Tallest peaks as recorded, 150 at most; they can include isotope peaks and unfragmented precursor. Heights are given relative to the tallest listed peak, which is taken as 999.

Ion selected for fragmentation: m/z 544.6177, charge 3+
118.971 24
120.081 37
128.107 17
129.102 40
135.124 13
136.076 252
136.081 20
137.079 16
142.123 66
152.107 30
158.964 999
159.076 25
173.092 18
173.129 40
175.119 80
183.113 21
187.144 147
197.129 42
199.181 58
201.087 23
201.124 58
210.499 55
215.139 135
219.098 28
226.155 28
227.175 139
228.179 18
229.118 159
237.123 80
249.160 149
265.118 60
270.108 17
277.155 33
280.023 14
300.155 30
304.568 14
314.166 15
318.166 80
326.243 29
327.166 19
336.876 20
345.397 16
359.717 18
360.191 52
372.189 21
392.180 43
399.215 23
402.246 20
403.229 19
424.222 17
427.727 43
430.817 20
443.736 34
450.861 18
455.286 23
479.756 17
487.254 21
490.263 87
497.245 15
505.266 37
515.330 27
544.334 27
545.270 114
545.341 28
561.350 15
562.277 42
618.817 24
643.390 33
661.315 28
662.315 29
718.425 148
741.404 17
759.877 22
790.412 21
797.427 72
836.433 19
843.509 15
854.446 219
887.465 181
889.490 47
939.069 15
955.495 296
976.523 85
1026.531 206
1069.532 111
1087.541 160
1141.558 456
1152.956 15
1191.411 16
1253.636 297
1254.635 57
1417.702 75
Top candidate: ITYLDATGGLHSVER (confidence 0.99)
Molecular formula: C71H114N20O24 | Precursor mass error: -0.1 ppm | Intensity explained: 38% | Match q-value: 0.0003 | Source protein: CARDB domain-containing protein (NCAV_1626, A0A2K5AT44) | Position in protein: 408-422 | Organism: Candidatus Nitrosocaldus
Peak annotations: 136.076 imm Y | 137.079 imm Y iso1 | 175.119 y(1) | 187.144 a(2) | 197.129 b(2)-H2O | 215.139 b(2) | 237.123 y(4)-NH3^2+ | 300.155 internal LDA | 314.166 y(5)^2+ | 360.191 b(3)-H2O | 392.180 internal YLD | 399.215 y(7)^2+ | 403.229 y(3) | 427.727 y(8)^2+ | 490.263 y(4) | 562.277 y(11)-H2O^2+ | 618.817 y(12)-H2O^2+ | 759.877 y(14)^2+ | 797.427 y(7) | 836.433 y(8)-H2O | 854.446 y(8) | 955.495 y(9) | 1026.531 y(10) | 1141.558 y(11) | 1417.702 y(13)

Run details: The sample comes from Candidatus Nitrosocaldus cavascurensis. For digestion, trypsin was used. Mass spectrometer used: Q Exactive HF. These are deconvoluted peaks, so an ion of higher charge, the precursor included, can appear at its 1+ m/z.